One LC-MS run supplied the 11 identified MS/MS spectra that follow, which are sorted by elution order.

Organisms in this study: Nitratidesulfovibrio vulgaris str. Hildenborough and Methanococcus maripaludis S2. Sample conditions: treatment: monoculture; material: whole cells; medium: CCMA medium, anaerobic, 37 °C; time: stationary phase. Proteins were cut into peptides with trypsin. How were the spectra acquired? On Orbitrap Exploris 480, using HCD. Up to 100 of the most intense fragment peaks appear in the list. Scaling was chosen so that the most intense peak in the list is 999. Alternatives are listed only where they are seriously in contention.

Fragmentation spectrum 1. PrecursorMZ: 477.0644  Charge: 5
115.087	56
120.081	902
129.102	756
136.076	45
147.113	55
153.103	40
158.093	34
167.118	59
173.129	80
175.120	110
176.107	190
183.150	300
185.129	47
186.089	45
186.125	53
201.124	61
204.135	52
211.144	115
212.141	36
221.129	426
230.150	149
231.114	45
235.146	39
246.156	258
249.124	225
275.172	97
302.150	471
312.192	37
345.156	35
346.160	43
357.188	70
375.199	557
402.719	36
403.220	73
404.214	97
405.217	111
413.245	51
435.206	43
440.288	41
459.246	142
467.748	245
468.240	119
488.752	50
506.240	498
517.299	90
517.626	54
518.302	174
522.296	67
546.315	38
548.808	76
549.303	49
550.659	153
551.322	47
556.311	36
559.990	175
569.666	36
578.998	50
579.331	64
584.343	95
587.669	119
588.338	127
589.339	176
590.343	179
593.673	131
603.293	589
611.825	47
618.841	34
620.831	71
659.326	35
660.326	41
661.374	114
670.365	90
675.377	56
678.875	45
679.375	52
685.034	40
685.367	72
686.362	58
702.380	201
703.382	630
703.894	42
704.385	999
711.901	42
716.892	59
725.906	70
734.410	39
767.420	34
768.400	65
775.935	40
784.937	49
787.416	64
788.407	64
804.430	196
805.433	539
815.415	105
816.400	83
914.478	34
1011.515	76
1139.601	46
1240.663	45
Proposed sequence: VTKPINKEADGSVKPITPMEAR
Estimated confidence: very strong, 99%
Backbone bonds with an ion: 13 of 21
Organism: Methanococcus maripaludis
Measured neutral mass: 2380.286 Da
Order taken from the database: V1-T2, P4-D10, G11-S12
Fragment matches:
mz,ion
158.093,y(1)-17
173.129,a(2)
175.120,y(1)
201.124,b(2)
246.156,y(2)
302.150,y(5)(2+)
312.192,b(3)-17
357.188,y(3)-18
375.199,y(3)
440.288,int(TKPI)
506.240,y(4)
522.296,b(15)(3+)
548.808,b(10)(2+)
559.990,b(16)(3+)
593.673,b(17)(3+)
603.293,y(5)
611.825,b(12)-18(2+)
620.831,b(12)(2+)
670.365,b(13)(2+)
685.034,y(19)(3+)
685.367,y(19)(3+) M+1
725.906,b(14)-17(2+)
734.410,b(14)(2+)
914.478,y(8)
1240.663,b(12)
Further peaks fit a co-eluting peptide: FTNAIEAGK (2+), giving y(1) 147.113, y(2) 204.135, b(2) 249.124, y(3) 275.172, y(4) 404.214, y(5) 517.299, y(6) 588.338, y(7) 702.380

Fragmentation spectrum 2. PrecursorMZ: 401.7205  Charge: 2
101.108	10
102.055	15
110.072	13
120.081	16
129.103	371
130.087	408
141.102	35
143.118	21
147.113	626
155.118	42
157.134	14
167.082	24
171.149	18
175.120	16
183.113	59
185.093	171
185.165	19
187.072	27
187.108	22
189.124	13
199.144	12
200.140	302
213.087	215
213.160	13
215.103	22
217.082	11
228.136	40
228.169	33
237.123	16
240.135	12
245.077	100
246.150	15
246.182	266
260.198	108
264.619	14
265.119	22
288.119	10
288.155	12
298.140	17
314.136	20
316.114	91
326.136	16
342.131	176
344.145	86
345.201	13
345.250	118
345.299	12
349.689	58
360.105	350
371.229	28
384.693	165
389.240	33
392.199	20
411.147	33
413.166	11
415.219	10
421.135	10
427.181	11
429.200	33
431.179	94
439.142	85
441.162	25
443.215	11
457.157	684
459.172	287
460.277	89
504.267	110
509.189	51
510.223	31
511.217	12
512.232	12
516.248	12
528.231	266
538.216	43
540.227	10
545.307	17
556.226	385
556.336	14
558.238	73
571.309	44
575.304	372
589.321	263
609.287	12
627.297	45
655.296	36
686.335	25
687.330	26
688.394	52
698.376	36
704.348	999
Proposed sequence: NLADEIK
Estimated confidence: very strong, 99%
Backbone bonds with an ion: 6 of 6
Organism: Methanococcus maripaludis
Measured neutral mass: 801.426 Da
Order taken from the database: none
Fragment matches:
mz,ion
101.108,K immonium
102.055,E immonium
129.103,y(1)-18
130.087,y(1)-17
147.113,y(1)
200.140,a(2)
228.136,b(2)
260.198,y(2)
288.155,y(5)(2+)
316.114,int(ADE)
371.229,y(3)-18
389.240,y(3)
429.200,int(LADE)
504.267,y(4)
575.304,y(5)
688.394,y(6)

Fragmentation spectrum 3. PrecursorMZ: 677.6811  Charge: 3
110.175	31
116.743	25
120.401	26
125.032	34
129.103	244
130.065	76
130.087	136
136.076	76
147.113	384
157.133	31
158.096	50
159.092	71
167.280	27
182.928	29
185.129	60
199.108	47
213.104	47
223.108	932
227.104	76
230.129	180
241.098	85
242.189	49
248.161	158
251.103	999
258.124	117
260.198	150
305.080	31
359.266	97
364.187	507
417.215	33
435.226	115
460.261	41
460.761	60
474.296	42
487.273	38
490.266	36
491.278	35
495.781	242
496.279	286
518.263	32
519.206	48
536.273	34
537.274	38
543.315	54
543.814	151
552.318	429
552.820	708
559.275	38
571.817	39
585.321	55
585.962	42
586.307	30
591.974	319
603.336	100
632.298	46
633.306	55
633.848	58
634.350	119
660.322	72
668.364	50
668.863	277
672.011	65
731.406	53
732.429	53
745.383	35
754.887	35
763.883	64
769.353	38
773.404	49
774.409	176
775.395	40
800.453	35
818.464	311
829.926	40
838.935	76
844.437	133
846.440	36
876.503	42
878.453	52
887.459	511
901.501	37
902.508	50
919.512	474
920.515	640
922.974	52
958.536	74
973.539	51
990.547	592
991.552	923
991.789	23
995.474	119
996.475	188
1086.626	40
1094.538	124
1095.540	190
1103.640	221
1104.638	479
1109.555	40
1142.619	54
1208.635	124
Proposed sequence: WAPEYEIHEASKVKDTK
Estimated confidence: very strong, 99%
Backbone bonds with an ion: 7 of 16
Organism: Methanococcus maripaludis
Measured neutral mass: 2030.021 Da
Order taken from the database: Y5-I7, H8-D15
Fragment matches:
mz,ion
129.103,y(1)-18
130.087,y(1)-17
136.076,Y immonium
147.113,y(1)
159.092,W immonium
230.129,a(2)
248.161,y(2)
258.124,b(2)
571.817,y(10)(2+)
591.974,y(15)(3+)
774.409,y(13)(2+)
829.926,y(14)-18(2+)
838.935,y(14)(2+)
878.453,y(15)-18(2+)
887.459,y(15)(2+)
922.974,y(16)(2+)
1142.619,y(10)
Further peaks fit a co-eluting peptide: SYLATSKEDVLK (2+), giving b(2) 251.103, y(2) 260.198, y(3) 359.266, b(3) 364.187, b(4) 435.226, y(4) 474.296, b(5) 536.273, y(5) 603.336, y(7) 818.464, y(8) 919.512, y(9) 990.547, b(9) 995.474, b(10) 1094.538, y(10) 1103.640

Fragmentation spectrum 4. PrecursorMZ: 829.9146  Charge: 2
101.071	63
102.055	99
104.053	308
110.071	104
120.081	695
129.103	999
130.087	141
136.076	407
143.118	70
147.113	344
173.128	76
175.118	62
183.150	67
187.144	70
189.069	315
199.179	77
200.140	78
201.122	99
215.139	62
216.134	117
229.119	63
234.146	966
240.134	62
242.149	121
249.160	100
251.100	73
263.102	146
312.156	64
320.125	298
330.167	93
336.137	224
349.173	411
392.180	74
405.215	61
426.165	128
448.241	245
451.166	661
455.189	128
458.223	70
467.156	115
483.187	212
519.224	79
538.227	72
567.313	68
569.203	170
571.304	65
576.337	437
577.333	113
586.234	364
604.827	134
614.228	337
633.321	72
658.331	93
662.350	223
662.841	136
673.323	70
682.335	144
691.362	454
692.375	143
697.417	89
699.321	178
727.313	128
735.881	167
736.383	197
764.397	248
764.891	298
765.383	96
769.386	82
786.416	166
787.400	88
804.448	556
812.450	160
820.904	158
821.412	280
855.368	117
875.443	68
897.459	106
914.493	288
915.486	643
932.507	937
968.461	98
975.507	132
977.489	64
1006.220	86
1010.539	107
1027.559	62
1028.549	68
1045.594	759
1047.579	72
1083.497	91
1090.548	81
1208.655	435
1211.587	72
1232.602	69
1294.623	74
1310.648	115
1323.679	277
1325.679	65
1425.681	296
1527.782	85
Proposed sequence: MGFDYIQLDKVDSK
Estimated confidence: very strong, 99%
Backbone bonds with an ion: 13 of 13
Organism: Methanococcus maripaludis
Measured neutral mass: 1657.815 Da
Order taken from the database: none
Fragment matches:
mz,ion
101.071,Q immonium
104.053,M immonium
120.081,F immonium
129.103,y(1)-18
130.087,y(1)-17
136.076,Y immonium
147.113,y(1)
189.069,b(2)
201.122,int(LD-28)
216.134,y(2)-18
229.119,int(LD)
234.146,y(2)
242.149,int(IQ)
263.102,int(FD)
320.125,int(GFD)
336.137,b(3)
349.173,y(3)
392.180,int(DYI)
405.215,int(YIQ)
426.165,int(FDY)
448.241,y(4)
451.166,b(4)
458.223,int(DKVD)
483.187,int(GFDY)
576.337,y(5)
586.234,a(5)
604.827,y(10)(2+)
614.228,b(5)
662.350,y(11)(2+)
691.362,y(6)
699.321,a(6)
727.313,b(6)
735.881,y(12)(2+)
736.383,y(12)(2+) M+1
764.397,y(13)(2+)
804.448,y(7)
820.904,prec-18(2+)
821.412,prec-18(2+) M+1
855.368,b(7)
914.493,y(8)-18
915.486,y(8)-17
932.507,y(8)
968.461,b(8)
1028.549,y(9)-17
1045.594,y(9)
1083.497,b(9)
1208.655,y(10)
1211.587,b(10)
1310.648,b(11)
1323.679,y(11)
1425.681,b(12)
1527.782,y(13)

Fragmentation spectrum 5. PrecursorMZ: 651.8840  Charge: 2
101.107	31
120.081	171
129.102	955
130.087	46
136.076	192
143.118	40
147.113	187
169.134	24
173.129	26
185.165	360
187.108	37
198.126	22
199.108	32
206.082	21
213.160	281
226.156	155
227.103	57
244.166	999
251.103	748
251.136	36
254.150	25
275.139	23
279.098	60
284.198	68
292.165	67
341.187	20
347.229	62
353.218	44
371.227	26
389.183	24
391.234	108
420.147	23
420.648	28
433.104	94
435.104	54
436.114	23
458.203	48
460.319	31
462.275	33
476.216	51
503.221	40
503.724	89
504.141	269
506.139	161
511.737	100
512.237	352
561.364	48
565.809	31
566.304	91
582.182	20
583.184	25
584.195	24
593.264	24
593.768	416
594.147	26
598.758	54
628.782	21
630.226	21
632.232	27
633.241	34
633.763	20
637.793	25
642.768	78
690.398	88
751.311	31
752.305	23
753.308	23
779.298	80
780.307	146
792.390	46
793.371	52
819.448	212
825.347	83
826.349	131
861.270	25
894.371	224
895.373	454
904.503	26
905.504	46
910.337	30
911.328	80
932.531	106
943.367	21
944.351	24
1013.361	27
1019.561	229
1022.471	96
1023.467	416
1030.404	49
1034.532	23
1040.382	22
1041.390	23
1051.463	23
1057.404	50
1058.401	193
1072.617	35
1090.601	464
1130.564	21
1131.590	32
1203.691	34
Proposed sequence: VLASIEETLSIK
Estimated confidence: very strong, 99%
Backbone bonds with an ion: 10 of 11
Organism: Methanococcus maripaludis
Measured neutral mass: 1301.753 Da
Order taken from the database: S10-I11
Fragment matches:
mz,ion
101.107,K immonium
129.102,y(1)-18
130.087,y(1)-17
147.113,y(1)
185.165,a(2)
213.160,b(2)
284.198,b(3)
347.229,y(3)
353.218,b(4)-18
371.227,b(4)
460.319,y(4)
561.364,y(5)
690.398,y(6)
819.448,y(7)
932.531,y(8)
1019.561,y(9)
1090.601,y(10)
1203.691,y(11)

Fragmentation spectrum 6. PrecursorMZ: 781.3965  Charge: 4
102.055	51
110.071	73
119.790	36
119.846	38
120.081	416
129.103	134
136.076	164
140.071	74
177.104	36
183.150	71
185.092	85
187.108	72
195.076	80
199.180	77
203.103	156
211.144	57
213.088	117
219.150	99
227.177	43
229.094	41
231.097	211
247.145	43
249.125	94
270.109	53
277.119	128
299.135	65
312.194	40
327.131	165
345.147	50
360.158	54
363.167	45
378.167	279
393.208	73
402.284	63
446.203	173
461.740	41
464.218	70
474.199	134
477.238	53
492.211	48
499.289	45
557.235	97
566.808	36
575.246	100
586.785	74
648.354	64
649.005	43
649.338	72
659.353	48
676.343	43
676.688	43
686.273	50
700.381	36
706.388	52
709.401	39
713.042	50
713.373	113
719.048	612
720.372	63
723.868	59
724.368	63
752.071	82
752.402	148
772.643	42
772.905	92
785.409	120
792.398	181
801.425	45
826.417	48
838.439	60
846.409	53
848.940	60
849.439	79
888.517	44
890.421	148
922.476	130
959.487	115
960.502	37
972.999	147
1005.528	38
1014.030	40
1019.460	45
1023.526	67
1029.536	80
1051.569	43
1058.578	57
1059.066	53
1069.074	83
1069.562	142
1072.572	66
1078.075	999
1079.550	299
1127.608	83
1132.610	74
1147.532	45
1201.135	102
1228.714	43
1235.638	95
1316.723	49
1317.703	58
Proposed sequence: ETGGFTEFVPLTFLHENAPLHHMDRVK
Estimated confidence: very strong, 99%
Backbone bonds with an ion: 17 of 26
Organism: Methanococcus maripaludis
Measured neutral mass: 3121.557 Da
Order taken from the database: E1-T2, T6-E7, T12-F13, N17-A18, P19-L20, M23-D24, R25-K27
Fragment matches:
mz,ion
102.055,a(1)
110.071,H immonium
120.081,F immonium
129.103,y(1)-18
183.150,int(PL-28)
203.103,a(2)
211.144,int(PL)
213.088,b(2)-18
219.150,int(FV-28)
231.097,b(2)
247.145,int(FV)
249.125,int(FT)
270.109,b(3)-18
277.119,int(EF)
312.194,int(PLT)
327.131,b(4)-18
345.147,b(4)
360.158,int(FTE-18)
363.167,int(TGGF)
378.167,int(FTE)
393.208,y(6)(2+)
402.284,y(3)
461.740,y(7)(2+)
464.218,a(5)
474.199,b(5)-18
477.238,int(TEFV)
492.211,b(5)
566.808,y(9)(2+)
575.246,b(6)-18
648.354,y(5)
649.005,y(16)(3+)
649.338,y(16)(3+) M+1
659.353,y(11)(2+)
709.401,int(PLTFLH)
719.048,y(18)(3+)
723.868,y(12)(2+)
724.368,y(12)(2+) M+1
752.071,y(19)(3+)
752.402,y(19)(3+) M+1
785.409,y(6)
792.398,y(13)(2+)
848.940,y(14)(2+)
849.439,y(14)(2+) M+1
922.476,y(7)
972.999,y(16)(2+)
1029.536,y(17)(2+)
1069.074,y(18)-18(2+)
1069.562,y(18)-17(2+)
1078.075,y(18)(2+)
1127.608,y(19)(2+)
1132.610,y(9)
1201.135,y(20)(2+)
1317.703,y(11)
Further peaks fit a co-eluting peptide: GGNVYIIIDENMPK (2+), giving b(3) 229.094, y(7) 846.409, y(8) 959.487, y(9) 1072.572, y(10) 1235.638

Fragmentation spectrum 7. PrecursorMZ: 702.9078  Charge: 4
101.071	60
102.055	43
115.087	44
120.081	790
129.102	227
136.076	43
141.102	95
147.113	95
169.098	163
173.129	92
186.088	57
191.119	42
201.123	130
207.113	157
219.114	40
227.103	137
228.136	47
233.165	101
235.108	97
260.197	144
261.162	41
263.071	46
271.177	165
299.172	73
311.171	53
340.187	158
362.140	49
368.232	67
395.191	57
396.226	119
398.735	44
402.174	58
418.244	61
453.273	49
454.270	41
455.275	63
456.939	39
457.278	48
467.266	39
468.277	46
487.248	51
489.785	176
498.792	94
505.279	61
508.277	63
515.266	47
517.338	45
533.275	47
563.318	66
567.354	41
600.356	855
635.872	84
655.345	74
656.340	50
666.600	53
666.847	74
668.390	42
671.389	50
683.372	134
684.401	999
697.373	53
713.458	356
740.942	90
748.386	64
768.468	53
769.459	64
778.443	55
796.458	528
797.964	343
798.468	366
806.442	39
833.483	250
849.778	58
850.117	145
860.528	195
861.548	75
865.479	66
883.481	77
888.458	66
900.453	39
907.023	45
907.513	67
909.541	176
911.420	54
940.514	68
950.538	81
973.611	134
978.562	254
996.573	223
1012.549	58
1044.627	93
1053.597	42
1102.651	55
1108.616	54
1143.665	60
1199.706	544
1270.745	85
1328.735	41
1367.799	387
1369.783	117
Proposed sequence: VTQKPEIISFAGGLPAPELFPVKEIK
Estimated confidence: very strong, 99%
Backbone bonds with an ion: 20 of 25
Organism: Methanococcus maripaludis
Measured neutral mass: 2807.602 Da
Order taken from the database: V1-T2, Q3-K4, P5-E6, P21-V22, K23-E24
Fragment matches:
mz,ion
101.071,Q immonium
102.055,E immonium
120.081,F immonium
129.102,y(1)-18
141.102,int(PA-28)
147.113,y(1)
169.098,int(PA)
173.129,a(2)
186.088,int(AGG)
191.119,int(FA-28)
201.123,b(2)
207.113,int(SF-28)
219.114,int(FA)
227.103,int(PE)
228.136,int(GGL)
233.165,int(LF-28)
235.108,int(SF)
260.197,y(2)
261.162,int(LF)
299.172,int(AGGL)
311.171,b(3)-18
340.187,int(PEI)
395.191,int(PAPE)
398.735,b(7)(2+)
453.273,int(PEII)
454.270,int(PVKE)
455.275,b(8)(2+)
457.278,b(4)
489.785,b(9)-18(2+)
498.792,b(9)(2+)
508.277,int(PAPEL)
517.338,y(4)
563.318,b(10)-18(2+)
567.354,int(PVKEI)
600.356,y(10)(2+)
635.872,y(11)(2+)
655.345,int(PAPELF)
683.372,b(6)
684.401,y(12)(2+)
713.458,y(6)
740.942,y(13)(2+)
768.468,a(7)
769.459,y(14)(2+)
778.443,b(7)-18
796.458,b(7)
797.964,y(15)(2+)
798.468,y(15)(2+) M+1
833.483,y(16)(2+)
860.528,y(7)
907.023,y(17)(2+)
909.541,b(8)
950.538,y(18)(2+)
973.611,y(8)
978.562,b(9)-18
996.573,b(9)
1102.651,y(9)
1199.706,y(10)
1270.745,y(11)
1328.735,b(13)
1367.799,y(12)

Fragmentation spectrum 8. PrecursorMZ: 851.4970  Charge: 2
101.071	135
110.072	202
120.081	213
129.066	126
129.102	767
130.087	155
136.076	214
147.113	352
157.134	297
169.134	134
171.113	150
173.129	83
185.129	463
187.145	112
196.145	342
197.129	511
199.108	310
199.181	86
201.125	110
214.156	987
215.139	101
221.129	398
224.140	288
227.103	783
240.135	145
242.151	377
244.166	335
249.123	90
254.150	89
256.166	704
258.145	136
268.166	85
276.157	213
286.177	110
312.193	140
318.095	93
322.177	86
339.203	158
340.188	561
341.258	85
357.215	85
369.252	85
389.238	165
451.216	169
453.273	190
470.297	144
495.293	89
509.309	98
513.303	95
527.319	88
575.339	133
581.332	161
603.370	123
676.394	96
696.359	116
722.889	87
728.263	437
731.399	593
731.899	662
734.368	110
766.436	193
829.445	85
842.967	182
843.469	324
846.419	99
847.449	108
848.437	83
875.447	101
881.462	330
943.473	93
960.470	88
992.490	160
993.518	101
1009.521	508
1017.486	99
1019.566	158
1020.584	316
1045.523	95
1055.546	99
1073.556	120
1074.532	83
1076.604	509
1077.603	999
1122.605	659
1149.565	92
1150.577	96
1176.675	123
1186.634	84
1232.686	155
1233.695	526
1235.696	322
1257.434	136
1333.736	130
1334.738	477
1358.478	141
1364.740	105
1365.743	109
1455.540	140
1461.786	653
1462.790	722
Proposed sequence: ALALTGVGPYAISEIVK
Estimated confidence: very strong, 99%
Backbone bonds with an ion: 9 of 16
Organism: Methanococcus maripaludis
Measured neutral mass: 1700.979 Da
Order taken from the database: A1-L2, P9-I12, S13-V16
Fragment matches:
mz,ion
129.102,y(1)-18
130.087,y(1)-17
136.076,Y immonium
147.113,y(1)
157.134,a(2)
185.129,b(2)
256.166,b(3)
369.252,b(4)
470.297,b(5)
509.309,b(6)-18
527.319,b(6)
575.339,y(5)
1019.566,y(9)
1076.604,y(10)
1232.686,y(12)
1333.736,y(13)
Further peaks fit a co-eluting peptide: QLPEILQDYTLIEK (2+), giving b(2) 242.151, y(2) 276.157, b(3) 339.203, y(3) 389.238, b(5) 581.332, y(5) 603.370, y(6) 766.436, y(7) 881.462, y(8) 1009.521, y(9) 1122.605, y(10) 1235.696, y(11) 1364.740, y(12) 1461.786

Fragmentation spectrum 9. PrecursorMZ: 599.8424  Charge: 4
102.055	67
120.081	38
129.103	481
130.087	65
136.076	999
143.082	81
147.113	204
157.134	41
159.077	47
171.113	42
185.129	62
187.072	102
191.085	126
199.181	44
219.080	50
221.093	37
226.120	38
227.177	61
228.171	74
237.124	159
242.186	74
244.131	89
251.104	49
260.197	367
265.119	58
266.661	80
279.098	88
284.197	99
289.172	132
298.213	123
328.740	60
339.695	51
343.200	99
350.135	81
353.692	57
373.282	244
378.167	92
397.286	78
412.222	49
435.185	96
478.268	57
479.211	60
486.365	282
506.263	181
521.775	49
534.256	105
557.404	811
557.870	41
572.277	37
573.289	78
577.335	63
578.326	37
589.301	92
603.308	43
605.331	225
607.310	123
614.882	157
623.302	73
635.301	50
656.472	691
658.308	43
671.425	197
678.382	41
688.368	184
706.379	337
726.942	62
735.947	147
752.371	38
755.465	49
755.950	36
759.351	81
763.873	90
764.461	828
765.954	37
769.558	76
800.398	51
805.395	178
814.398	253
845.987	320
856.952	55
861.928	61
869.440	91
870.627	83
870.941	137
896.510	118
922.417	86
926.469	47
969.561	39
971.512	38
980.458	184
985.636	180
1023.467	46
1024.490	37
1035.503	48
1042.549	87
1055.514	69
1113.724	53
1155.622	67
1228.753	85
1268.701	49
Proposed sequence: VKDYVTYGEIDKDTLVALILK
Estimated confidence: very strong, 99%
Backbone bonds with an ion: 19 of 20
Organism: Methanococcus maripaludis
Measured neutral mass: 2395.340 Da
Order taken from the database: V1-K2
Fragment matches:
mz,ion
102.055,E immonium
129.103,y(1)-18
130.087,y(1)-17
136.076,Y immonium
147.113,y(1)
157.134,int(AL-28)
159.077,int(GE-28)
171.113,int(VA)
185.129,int(AL)
187.072,int(GE)
199.181,int(LI-28)
221.093,int(YG)
227.177,int(LI)
228.171,b(2)
237.124,int(TY-28)
242.186,y(2)-18
244.131,int(KD)
251.104,int(DY-28)
260.197,y(2)
265.119,int(TY)
279.098,int(DY)
284.197,int(LVA)
298.213,int(ALI)
328.740,y(6)(2+)
343.200,b(3)
350.135,int(YGE)
353.692,b(6)(2+)
373.282,y(3)
378.167,int(DYV)
478.268,a(4)
486.365,y(4)
506.263,b(4)
557.404,y(5)
577.335,a(5)
605.331,b(5)
614.882,y(11)(2+)
656.472,y(6)
671.425,y(12)(2+)
678.382,a(6)
688.368,b(6)-18
706.379,b(6)
726.942,y(13)-18(2+)
735.947,y(13)(2+)
755.950,y(14)-17(2+)
763.873,b(13)(2+)
764.461,y(14)(2+)
769.558,y(7)
805.395,b(14)-18(2+)
814.398,b(14)(2+)
845.987,y(15)(2+)
861.928,b(15)-18(2+)
869.440,b(7)
870.941,b(15)(2+)
896.510,y(16)(2+)
926.469,b(8)
985.636,y(9)
1055.514,b(9)
1113.724,y(10)
1228.753,y(11)

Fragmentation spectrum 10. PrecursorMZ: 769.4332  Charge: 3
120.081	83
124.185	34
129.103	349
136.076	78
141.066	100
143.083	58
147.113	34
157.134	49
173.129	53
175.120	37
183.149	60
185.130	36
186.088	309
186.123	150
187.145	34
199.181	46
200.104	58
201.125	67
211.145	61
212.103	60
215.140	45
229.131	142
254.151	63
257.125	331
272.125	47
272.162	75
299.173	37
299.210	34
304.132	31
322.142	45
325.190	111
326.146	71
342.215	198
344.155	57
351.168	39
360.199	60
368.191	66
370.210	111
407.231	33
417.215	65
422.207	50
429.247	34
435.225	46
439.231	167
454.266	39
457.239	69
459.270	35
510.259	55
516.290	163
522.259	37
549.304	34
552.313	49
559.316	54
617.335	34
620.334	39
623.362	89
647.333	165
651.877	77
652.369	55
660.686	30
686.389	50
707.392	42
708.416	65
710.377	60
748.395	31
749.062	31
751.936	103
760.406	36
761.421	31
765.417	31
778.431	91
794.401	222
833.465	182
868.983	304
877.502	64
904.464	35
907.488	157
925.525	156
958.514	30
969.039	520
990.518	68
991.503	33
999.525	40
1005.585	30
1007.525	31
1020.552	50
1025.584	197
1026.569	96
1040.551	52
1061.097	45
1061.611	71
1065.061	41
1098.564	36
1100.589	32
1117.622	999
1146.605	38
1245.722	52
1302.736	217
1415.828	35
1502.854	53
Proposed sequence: GGAALSIAYSIGKPILFMGVGQR
Estimated confidence: very strong, 99%
Backbone bonds with an ion: 18 of 22
Organism: Methanococcus maripaludis
Measured neutral mass: 2305.278 Da
Order taken from the database: G1-A3, P14-I15, G21-Q22
Fragment matches:
mz,ion
120.081,F immonium
136.076,Y immonium
143.083,int(AA)
157.134,int(AL-28)
173.129,int(LS-28)
175.120,y(1)
183.149,int(PI-28)
185.130,int(AL)
186.088,b(3)
186.123,int(GK)
200.104,int(GAA)
201.125,int(LS)
211.145,int(PI)
229.131,a(4)
254.151,int(ALS-18)
257.125,b(4)
272.162,int(ALS)
299.210,int(IGK)
304.132,int(AYS-18)
322.142,int(AYS)
342.215,a(5)
360.199,y(3)
370.210,b(5)
429.247,a(6)
435.225,int(SIAY)
439.231,b(6)-18
457.239,b(6)
459.270,y(4)
516.290,y(5)
552.313,b(7)-18
559.316,y(10)(2+)
623.362,y(11)(2+)
647.333,y(6)
651.877,y(12)(2+)
708.416,y(13)(2+)
751.936,y(14)(2+)
794.401,y(7)
833.465,y(15)(2+)
868.983,y(16)(2+)
907.488,y(8)
925.525,y(17)(2+)
969.039,y(18)(2+)
1025.584,y(19)(2+)
1061.097,y(20)(2+)
1100.589,y(10)-17
1117.622,y(10)
1245.722,y(11)
1302.736,y(12)
1415.828,y(13)
1502.854,y(14)

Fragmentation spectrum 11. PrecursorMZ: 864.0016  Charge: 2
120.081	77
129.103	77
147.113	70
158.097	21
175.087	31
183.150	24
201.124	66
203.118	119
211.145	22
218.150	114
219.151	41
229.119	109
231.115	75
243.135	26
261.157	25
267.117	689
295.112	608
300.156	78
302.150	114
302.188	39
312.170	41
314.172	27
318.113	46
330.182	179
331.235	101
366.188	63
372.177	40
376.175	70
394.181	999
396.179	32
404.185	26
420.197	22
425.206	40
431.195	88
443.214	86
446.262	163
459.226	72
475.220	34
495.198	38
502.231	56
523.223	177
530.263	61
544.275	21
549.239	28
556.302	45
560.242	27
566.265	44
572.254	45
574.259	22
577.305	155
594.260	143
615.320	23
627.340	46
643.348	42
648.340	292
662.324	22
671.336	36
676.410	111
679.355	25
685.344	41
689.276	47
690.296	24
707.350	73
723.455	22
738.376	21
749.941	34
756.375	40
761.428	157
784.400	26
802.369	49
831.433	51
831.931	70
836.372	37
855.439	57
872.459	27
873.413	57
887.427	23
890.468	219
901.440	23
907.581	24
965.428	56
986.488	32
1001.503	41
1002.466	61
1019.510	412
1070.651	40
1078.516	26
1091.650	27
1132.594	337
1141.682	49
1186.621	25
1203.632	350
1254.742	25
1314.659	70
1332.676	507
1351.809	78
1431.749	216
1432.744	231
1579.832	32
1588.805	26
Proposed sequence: DIFPLAYAIHILVNK
Estimated confidence: strong, 90%
Backbone bonds with an ion: 9 of 14
Organism: Methanococcus maripaludis
Measured neutral mass: 1725.989 Da
Order taken from the database: D1-I2, A8-I9, H10-V13
Fragment matches:
mz,ion
120.081,F immonium
129.103,y(1)-18
147.113,y(1)
201.124,a(2)
229.119,b(2)
261.157,y(2)
676.410,y(12)(2+)
723.455,y(6)
749.941,y(13)(2+)
907.581,y(8)
1070.651,y(9)
1141.682,y(10)
1254.742,y(11)
1351.809,y(12)
Further peaks fit a co-eluting peptide: M[Oxidation]FVEALEEIAMDIAK (2+), giving y(2) 218.150, b(2) 295.112, y(3) 331.235, b(3) 394.181, y(4) 446.262, b(4) 523.223, y(5) 577.305, b(5) 594.260, y(6) 648.340, b(6) 707.350, y(7) 761.428, y(8) 890.468, b(8) 965.428, y(9) 1019.510, b(9) 1078.516, y(10) 1132.594, y(11) 1203.632, y(12) 1332.676, y(13) 1431.749